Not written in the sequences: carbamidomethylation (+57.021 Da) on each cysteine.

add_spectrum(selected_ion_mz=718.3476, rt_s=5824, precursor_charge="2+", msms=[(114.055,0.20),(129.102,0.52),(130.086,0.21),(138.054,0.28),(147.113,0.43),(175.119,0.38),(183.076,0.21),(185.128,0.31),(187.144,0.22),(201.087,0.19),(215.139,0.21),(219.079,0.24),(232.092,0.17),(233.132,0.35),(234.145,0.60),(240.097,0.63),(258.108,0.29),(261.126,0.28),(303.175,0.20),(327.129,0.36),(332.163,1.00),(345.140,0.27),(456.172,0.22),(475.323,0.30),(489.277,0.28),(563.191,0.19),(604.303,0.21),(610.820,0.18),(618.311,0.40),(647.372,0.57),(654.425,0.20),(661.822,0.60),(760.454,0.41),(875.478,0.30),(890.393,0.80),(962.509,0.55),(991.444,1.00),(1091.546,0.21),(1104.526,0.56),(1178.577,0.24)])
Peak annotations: 147.113: y1+; 234.145: y2+; 475.323: y4+; 647.372: y6+; 760.454: y7+; 875.478: y8+; 962.509: y9+; 1091.546: y10+; 1178.577: y11+; 618.311: y12++; 661.822: y13++; 114.055: b1+; 201.087: b2+; 258.108: b3+; 345.140: b4+; 129.102: y1-H2O+; 130.086: y1-NH3+; 183.076: b2-H2O+; 240.097: b3-H2O+; 327.129: b4-H2O+; 456.172: b5-H2O+; 232.092: int SGS
Candidate: [+42.0106]-ASGSESDIGDKISK
Confidence in the match: 0.99
Mods: acetylation on the N-terminus
Elemental formula: C58H98N16O26
Bond coverage: 11 of 13
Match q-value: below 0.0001
Neutral mass: 1434.681 Da
Order not fixed by the main ion series: G9-D10, K11-I12

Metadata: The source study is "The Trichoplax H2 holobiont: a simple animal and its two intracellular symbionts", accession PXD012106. Source organism: Trichoplax sp. H2. Sample details: material: whole animals. Digestion protease: trypsin. Which instrument and fragmentation? Q Exactive and HCD.